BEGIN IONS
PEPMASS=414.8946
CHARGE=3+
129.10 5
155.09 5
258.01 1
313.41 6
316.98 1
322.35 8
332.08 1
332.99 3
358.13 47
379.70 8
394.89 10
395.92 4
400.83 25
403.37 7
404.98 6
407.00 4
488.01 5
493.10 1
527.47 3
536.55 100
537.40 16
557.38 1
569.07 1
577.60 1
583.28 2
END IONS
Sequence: [+43.0058]-KPTTEEKKPAA
Probability correct: 70%
Also possible: K[+43.0058]PTTEEKKPAA - 15%; something else - 15%
Observed mass: 1241.662 Da
Assignments, assuming the first: {"y6^2": 322.35, "y9^2 +TTE": 488.01, "y10^2 +P": 536.55, "y10^3": 358.13, "y6-H2O^2": 313.41, "y10-H2O^2": 527.47}

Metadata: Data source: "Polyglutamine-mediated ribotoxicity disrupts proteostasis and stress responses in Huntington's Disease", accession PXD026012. Species in the dataset: Homo sapiens and Mus musculus. Experimental condition: method: CID, ion trap MS/MS peak list (MaxQuant). enzyme=trypsin. The fragment scans are low resolution (about ±0.5 m/z).